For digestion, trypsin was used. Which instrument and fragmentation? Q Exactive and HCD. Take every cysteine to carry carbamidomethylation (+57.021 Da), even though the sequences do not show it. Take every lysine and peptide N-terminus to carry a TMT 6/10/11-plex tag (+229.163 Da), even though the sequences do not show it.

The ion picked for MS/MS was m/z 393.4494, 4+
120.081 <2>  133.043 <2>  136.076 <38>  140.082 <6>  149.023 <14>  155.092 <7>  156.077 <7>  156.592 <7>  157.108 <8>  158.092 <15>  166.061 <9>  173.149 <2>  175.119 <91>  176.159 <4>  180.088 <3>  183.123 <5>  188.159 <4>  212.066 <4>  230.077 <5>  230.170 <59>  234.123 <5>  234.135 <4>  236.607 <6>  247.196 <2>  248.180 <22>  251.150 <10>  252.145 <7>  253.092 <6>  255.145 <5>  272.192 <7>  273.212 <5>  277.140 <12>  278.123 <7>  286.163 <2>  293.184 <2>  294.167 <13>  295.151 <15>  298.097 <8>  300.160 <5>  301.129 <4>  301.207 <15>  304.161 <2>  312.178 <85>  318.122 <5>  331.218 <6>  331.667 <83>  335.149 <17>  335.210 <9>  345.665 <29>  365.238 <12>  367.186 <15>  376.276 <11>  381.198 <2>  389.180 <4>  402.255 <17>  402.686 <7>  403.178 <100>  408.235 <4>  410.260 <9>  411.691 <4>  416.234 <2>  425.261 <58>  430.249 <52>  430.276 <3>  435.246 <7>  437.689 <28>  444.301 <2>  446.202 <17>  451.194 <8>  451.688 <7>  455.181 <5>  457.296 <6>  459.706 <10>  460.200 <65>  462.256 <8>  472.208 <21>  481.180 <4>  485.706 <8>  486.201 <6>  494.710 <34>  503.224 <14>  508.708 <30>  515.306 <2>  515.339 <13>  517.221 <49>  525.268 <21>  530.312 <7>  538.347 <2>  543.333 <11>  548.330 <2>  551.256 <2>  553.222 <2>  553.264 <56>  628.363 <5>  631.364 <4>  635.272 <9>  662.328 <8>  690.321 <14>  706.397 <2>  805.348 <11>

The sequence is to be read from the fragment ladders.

Given a precursor m/z of 393.4494 and a charge of 4+, the neutral mass equals 1569.768 Da.

y ions in order from the C-terminus, measured from water plus a proton (19.018):
y1 175.119: +156.101 = R
y2 312.178: +137.059 = H
y3 425.261: +113.083 = L/I
y4 538.347: +113.086 = L/I
The gap from the last y ion to the whole peptide (MH+) is 1032.43, which corresponds to an unread stretch

Reading the b ions from the N-terminus, with a proton (1.007) as the start:
b2 553.264: +552.257 = a gap (could be C(+57.02) + Y, after taking off the terminal +229.16, in either order)
b3 690.321: +137.057 = H
b4 805.348: +115.027 = D

The complement of y 538.347 lies 228.09 from b 805.348: a gap (could be M + P, or N + N, in either order)

Combined: <gap 552.257>HD<gap 228.09>LLHR. These steps give only the mass of each gap. I and L are not distinguished.

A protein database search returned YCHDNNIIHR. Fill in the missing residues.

552.257 = [TMT6plex]-YC[Carbamidomethyl] (calculated 552.257)
228.09 = NN (calculated 228.086)
Whole peptide: calculated 1569.767 Da, measured 1569.768.

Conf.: 0.99
What each peak is:
ion	m/z
y1 +R	175.119
y2 +H	312.178
y2^2	156.592
y3 +I	425.261
y4 +I	538.347
b2 +YC	553.264
b3 +H	690.321
b3^2	345.665
b4 +D	805.348
b4^2	403.178
b5^2 +N	460.200
b6^2 +N	517.221
y1-18	157.108
y1-17	158.092
y2-18	294.167
y2-17	295.151
y3-17	408.235
b5-18^2	451.194
b5-17^2	451.688
b6-17^2	508.708
a1	365.238
a2	525.268
a3	662.328
int(DN)	230.077
int(IH)	251.150
int(HD)	253.092
int(CH)	298.097
int(HDNN)	481.180
imm C(cam)	133.043
imm Y	136.076
intact tag	230.170